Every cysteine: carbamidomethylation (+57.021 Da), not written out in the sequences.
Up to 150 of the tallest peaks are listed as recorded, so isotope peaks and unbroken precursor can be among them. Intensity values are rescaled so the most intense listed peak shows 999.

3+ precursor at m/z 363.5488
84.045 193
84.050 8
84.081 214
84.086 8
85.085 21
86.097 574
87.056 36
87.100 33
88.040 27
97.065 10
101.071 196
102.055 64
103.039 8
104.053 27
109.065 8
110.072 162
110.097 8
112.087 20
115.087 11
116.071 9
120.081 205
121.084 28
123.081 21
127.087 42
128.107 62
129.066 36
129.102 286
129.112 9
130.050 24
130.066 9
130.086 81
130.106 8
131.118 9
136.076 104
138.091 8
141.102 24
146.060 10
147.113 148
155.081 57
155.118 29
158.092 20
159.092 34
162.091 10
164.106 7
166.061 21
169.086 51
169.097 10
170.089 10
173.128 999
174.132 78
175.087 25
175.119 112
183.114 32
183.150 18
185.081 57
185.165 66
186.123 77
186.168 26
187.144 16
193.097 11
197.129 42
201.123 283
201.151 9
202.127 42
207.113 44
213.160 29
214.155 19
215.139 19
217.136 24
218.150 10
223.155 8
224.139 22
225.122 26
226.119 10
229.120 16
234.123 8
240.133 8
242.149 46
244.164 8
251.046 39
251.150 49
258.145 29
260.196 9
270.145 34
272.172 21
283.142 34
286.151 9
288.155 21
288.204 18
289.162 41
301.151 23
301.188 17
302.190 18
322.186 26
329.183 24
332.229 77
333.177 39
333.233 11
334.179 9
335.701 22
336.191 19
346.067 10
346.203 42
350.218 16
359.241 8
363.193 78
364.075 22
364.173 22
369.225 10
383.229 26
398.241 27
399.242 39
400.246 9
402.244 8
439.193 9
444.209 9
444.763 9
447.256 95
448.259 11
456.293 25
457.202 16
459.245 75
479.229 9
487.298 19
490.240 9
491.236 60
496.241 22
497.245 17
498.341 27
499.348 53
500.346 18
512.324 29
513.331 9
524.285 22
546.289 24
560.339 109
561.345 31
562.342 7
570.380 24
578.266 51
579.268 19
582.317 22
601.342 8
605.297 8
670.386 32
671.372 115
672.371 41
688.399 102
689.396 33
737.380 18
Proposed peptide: TVSLQIDGKK (firm)
Error: +0.8 ppm | Bonds covered: 7 of 9 | Protein match: GTP-binding protein Di-Ras2 (Diras2, Q5PR73) | Species: Mus musculus
Peaks accounted for: 84.045 [immonium Q-NH3]; 84.081 [immonium K-NH3]; 85.085 [immonium K-NH3 isotope]; 86.097 [immonium L/I]; 87.100 [immonium L/I isotope]; 88.040 [immonium D]; 101.071 [immonium Q]; 129.102 [y1-H2O+]; 130.086 [y1-NH3+]; 147.113 [y1+]; 173.128 [a2+]; 174.132 [a2+ isotope]; 183.114 [b2-H2O+]; 186.123 [internal GK]; 201.123 [b2+]; 202.127 [b2+ isotope]; 214.155 [internal LQ-CO]; 229.120 [internal ID]; 242.149 [internal LQ]; 270.145 [b3-H2O+]; 288.155 [b3+]; 301.151 [internal DGK]; 329.183 [internal SLQ]; 332.229 [y3+]; 333.233 [y3+ isotope]; 335.701 [y6-H2O++]; 336.191 [y6-NH3++]; 383.229 [b4-H2O+]; 444.763 [y8++]; 447.256 [y4+]; 448.259 [y4+ isotope]; 560.339 [y5+]; 561.345 [y5+ isotope]; 670.386 [y6-H2O+]; 671.372 [y6-NH3+]; 672.371 [y6-NH3+ isotope]; 688.399 [y6+]; 689.396 [y6+ isotope]

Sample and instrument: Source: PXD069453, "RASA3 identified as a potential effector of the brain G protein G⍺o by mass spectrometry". This one is from Mus musculus. Protein cleavage by trypsin. MS used: Q Exactive Plus.